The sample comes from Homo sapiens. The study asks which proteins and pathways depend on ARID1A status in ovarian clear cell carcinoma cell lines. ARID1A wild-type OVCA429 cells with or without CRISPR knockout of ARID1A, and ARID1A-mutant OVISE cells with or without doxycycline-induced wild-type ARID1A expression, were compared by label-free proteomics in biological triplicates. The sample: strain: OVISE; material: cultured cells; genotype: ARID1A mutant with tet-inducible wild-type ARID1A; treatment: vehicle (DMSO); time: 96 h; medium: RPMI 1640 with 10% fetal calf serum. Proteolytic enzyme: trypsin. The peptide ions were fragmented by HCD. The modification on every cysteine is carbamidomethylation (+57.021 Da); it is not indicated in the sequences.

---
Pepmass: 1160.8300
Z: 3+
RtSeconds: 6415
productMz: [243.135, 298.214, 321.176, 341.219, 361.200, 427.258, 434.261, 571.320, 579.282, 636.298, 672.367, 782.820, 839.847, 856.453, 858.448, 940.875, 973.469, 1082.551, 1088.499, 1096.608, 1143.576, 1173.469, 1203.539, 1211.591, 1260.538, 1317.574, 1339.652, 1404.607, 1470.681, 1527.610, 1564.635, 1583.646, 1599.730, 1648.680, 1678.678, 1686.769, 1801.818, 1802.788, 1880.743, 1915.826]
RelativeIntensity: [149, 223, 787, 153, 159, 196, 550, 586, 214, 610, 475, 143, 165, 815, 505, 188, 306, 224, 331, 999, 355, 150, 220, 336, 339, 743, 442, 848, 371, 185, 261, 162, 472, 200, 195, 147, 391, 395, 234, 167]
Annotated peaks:
- int LE, 243.14
- b3, 298.21
- y3, 321.18
- b4, 427.26
- y4, 434.26
- y5, 571.32
- y6, 672.37
- y14²⁺, 782.82
- y15²⁺, 839.85
- b8, 856.45
- y7, 858.45
- y17²⁺, 940.88
- y8, 973.47
- b10, 1082.55
- y9, 1088.50
- y10, 1203.54
- b11, 1211.59
- y11, 1260.54
- y12, 1317.57
- b12, 1339.65
- y13, 1404.61
- b13, 1470.68
- y14, 1564.64
- b14, 1599.73
- y15, 1678.68
- b15, 1686.77
- b16, 1801.82
- y17, 1880.74
- b17, 1915.83
Potential peptides:
#1 IALESEGRPEEQMESDNCSGGDDDWTHLSSK with an M+1 precursor | strong, 90%
Matched intensity: 75%; Protein: Sequestosome-1 (SQSTM1, Q13501); Protein positions: 314-344; Organism: Homo sapiens; Stretches of unproven order: I1-L3, S5-R8, P9-E10, S29-K31